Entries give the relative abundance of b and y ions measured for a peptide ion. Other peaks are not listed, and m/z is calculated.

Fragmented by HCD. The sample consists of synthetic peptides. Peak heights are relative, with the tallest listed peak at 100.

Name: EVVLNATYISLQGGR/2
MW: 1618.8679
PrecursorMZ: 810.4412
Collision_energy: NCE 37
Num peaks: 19
175.119 10 y1
229.118 100 b2
232.140 3 y2
289.162 14 y3
328.187 33 b3
417.220 13 y4
441.271 3 b4
530.305 12 y5
555.314 1 b5
617.337 48 y6
626.351 3 b6
727.398 1 b7
730.421 41 y7
893.484 46 y8
994.532 58 y9
1065.569 45 y10
1179.612 67 y11
1292.696 33 y12
1391.764 9 y13

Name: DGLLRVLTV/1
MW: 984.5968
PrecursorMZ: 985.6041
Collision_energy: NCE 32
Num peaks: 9
219.134 1 y2
286.140 10 b3
399.224 4 b4
555.325 9 b5
654.393 2 b6
700.472 2 y6
767.477 2 b7
868.525 5 b8
870.577 100 y8

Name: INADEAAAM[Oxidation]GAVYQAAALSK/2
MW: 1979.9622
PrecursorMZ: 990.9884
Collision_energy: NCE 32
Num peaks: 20
147.113 32 y1
228.134 99 b2
234.145 94 y2
299.171 58 b3
347.229 58 y3
414.198 47 b4
418.266 71 y4
489.303 49 y5
543.241 21 b5
560.340 81 y6
614.278 32 b6
685.315 18 b7
688.399 42 y7
851.462 92 y8
1021.568 18 y10
1078.589 100 y11
1225.625 47 y12
1296.662 72 y13
1367.699 45 y14
1438.736 29 y15

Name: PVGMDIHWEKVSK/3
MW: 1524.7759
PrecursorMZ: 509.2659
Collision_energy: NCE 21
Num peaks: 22
147.113 1 y1
197.128 18 b2
234.145 3 y2
254.150 1 b3
375.684 10 b7++
457.248 5 y7++
461.308 1 y4
468.723 1 b8++
500.217 38 b5
513.790 66 y8++
533.245 1 b9++
571.304 1 y9++
590.351 1 y5
597.292 1 b10++
613.301 1 b6
636.824 2 y10++
646.826 3 b11++
665.335 100 y11++
690.342 2 b12++
714.869 30 y12++
750.360 2 b7
776.430 11 y6

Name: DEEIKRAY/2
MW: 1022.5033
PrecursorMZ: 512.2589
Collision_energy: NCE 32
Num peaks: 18
182.081 10 y1
245.077 89 b2
253.118 5 y2
269.161 2 y4++
325.703 15 y5++
374.119 53 b3
386.203 11 b6++
390.224 16 y6++
409.219 37 y3
421.722 7 b7++
454.745 36 y7++
487.203 3 b4
537.314 100 y4
650.398 87 y5
771.400 2 b6
779.441 87 y6
842.437 1 b7
908.484 2 y7

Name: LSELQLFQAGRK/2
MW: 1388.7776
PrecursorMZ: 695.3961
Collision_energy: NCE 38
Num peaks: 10
147.113 57 y1
201.123 45 b2
330.166 46 b3
559.331 37 y5
571.309 13 b5
706.399 74 y6
819.484 100 y7
947.542 73 y8
1060.626 15 y9
1189.669 20 y10